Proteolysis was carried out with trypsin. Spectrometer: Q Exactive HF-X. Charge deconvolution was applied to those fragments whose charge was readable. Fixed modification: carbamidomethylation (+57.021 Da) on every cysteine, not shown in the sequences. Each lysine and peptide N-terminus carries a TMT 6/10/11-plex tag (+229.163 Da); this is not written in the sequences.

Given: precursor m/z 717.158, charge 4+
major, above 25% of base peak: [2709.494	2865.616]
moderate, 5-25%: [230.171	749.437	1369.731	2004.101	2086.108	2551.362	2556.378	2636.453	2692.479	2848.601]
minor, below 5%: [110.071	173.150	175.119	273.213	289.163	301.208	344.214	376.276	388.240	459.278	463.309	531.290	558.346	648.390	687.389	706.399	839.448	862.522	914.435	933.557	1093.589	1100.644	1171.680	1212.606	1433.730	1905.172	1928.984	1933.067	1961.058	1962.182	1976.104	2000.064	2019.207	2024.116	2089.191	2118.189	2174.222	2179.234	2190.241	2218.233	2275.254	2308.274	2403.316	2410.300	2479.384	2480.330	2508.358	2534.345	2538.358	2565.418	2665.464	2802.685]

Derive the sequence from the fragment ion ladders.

The precursor sits at m/z 717.158 with charge 4+, so the neutral mass is 2864.603 Da.

y ladder (C-terminus first), start = water + proton (19.018):
y1 376.276: +357.258 = K(+229.16)
y2 463.309: +87.033 = S
y4 648.390: +185.081 = possibly A + N, or G + Q
y5 749.437: +101.047 = T
y6 862.522: +113.085 = L/I
y7 933.557: +71.035 = A
y8 1093.589: +160.032 = C(+57.02)
y ion 1905.172: +811.583 = a gap, not read here
y ion 1962.182: +57.010 = G
y ion 2019.207: +57.025 = G
y ion 2179.234: +160.027 = C(+57.02)
y ion 2308.274: +129.040 = E
y ion 2565.418: +257.144 = possibly R + T
Subtract the last y ion from the whole peptide (MH+): 300.19 = A with the terminal +229.16

b ions in order from the N-terminus, measured from a proton (1.007):
b1 301.208: +300.201 = A with the terminal +229.16
b2 388.240: +87.032 = S
b3 459.278: +71.038 = A
b4 558.346: +99.068 = V
b5 687.389: +129.043 = E
b ion 1933.067: +1245.678 = a gap, not read here
b ion 2004.101: +71.034 = A
b ion 2218.233: +214.132 = possibly L/I + T
b ion 2275.254: +57.021 = G
b ion 2403.316: +128.062 = Q
Gap from the last b ion to MH+ - H2O: 444.28 = possibly K(+229.16) + S

Putting the steps together: ASAVECGG[811.583 Da]CALTGQSK. This is not a full sequence. L is written for L/I.

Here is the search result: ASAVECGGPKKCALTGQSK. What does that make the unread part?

- PK[TMT6plex]K[TMT6plex]: calculated 811.569, observed 811.583
Calculated mass 2864.602 Da; observed 2864.603 Da.

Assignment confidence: firm, 99%
Identified fragments: cleaved tag = 230.171; a1 = 273.213; b1 = 301.208; y1 = 376.276; b2 = 388.240; b3 = 459.278; y2 = 463.309; b4 = 558.346; y4 = 648.390; b5 = 687.389; b14+++ = 706.399; y5 = 749.437; y6 = 862.522; y7 = 933.557; y8 = 1093.589; y11 = 1905.172; b12 = 1933.067; y12 = 1962.182; a13 = 1976.104; b13 = 2004.101; y13 = 2019.207; y14 = 2179.234; a15 = 2190.241; b15 = 2218.233; b16 = 2275.254; y15 = 2308.274; b17 = 2403.316; y18 = 2565.418; parent = 2865.616